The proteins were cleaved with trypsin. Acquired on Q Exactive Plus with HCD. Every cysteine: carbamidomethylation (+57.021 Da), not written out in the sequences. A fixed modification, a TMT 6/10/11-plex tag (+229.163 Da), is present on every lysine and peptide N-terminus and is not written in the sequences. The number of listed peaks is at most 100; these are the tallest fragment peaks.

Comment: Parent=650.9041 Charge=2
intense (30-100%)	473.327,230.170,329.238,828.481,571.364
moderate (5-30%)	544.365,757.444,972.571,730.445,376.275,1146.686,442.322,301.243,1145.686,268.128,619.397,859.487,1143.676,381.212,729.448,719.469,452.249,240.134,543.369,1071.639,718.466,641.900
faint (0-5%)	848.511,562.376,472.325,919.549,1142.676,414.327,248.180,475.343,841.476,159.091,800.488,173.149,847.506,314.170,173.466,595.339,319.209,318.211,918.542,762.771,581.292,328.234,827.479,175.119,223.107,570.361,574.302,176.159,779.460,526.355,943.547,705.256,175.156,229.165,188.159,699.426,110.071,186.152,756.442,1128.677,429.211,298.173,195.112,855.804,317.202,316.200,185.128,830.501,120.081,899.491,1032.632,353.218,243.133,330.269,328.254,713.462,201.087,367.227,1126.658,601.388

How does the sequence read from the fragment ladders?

Precursor m/z = 650.9041, charge = 2+, neutral mass = 1299.794 Da.

y ions: C-terminus first, starting mass water plus a proton (19.018):
y1 376.275: +357.257 = K(+229.16)
y2 473.327: +97.052 = P
y3 544.365: +71.038 = A
y4 730.445: +186.080 = W
y5 859.487: +129.042 = E
y6 972.571: +113.084 = L/I
Spacing between the final y ion and MH+: 328.23 = V with the terminal +229.16

b series, read from the N-terminus, beginning at a proton (1.007):
b1 329.238: +328.231 = V with the terminal +229.16
b2 442.322: +113.084 = L/I
b3 571.364: +129.042 = E
b4 757.444: +186.080 = W
b5 828.481: +71.037 = A
How far from the last b ion to MH+ minus water? 454.31 = maybe K(+229.16) + P; order not shown

With a calculated mass of 1299.796 Da, VIEWAPK is the matched peptide. The masses do not tell L from I, so that choice is not read from the ladders.

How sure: high, 99%
Assigned peaks:
159.091 Imm-W
230.170 intact tag
243.133 IE internal
301.243 a1+
329.238 b1+
376.275 y1+
414.327 a2+
429.211 IEW internal
442.322 b2+
473.327 y2+
526.355 y3-H2O+
543.369 a3+
544.365 y3+
571.364 b3+
641.900 precursor-H2O++
729.448 a4+
730.445 y4+
757.444 b4+
800.488 a5+
828.481 b5+
841.476 y5-H2O+
859.487 y5+
972.571 y6+